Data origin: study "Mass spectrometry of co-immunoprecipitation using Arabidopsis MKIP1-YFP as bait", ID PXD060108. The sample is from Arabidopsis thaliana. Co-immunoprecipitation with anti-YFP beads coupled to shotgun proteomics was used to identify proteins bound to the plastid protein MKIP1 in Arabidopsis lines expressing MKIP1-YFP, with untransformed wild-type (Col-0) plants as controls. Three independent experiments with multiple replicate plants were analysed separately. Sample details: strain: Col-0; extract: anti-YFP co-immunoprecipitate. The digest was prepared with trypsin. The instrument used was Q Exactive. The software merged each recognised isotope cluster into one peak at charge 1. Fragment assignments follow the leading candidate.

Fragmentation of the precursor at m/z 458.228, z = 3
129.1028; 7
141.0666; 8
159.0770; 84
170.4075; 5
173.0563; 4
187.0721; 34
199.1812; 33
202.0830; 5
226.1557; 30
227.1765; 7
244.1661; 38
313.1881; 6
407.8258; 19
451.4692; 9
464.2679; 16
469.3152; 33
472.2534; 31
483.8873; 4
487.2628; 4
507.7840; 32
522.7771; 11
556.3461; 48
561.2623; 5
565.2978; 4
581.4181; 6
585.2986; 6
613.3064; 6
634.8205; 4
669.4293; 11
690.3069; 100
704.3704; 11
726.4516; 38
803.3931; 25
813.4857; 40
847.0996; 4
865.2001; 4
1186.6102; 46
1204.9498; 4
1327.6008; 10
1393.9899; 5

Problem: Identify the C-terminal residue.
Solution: That is lysine (K).

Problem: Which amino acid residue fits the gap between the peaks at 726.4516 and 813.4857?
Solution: A residue mass of 87.0320, that of serine (S), matches the observed gap of 87.0341.

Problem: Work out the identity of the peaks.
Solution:
ion	m/z
y1-18	129.1028
a2	159.0770
GD internal	173.0563
b2	187.0721
SN internal	202.0830
y2-18	226.1557
y2	244.1661
SPK internal	313.1881
y9^2	464.2679
y4	469.3152
y10^2	507.7840
y5	556.3461
y11^2	565.2978
y12-17^2	585.2986
y6	669.4293
y7	726.4516
y8	813.4857
y12	1186.6102

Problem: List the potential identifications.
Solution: {"DAGDSNSGLSPKPK": 0.99}

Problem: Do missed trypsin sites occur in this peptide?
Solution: Missed cleavages: none.

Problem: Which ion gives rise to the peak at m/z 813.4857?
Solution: The ion y8 gives the peak at m/z 813.4857; it corresponds to the last 8 residues (SGLSPKPK), charge 1+.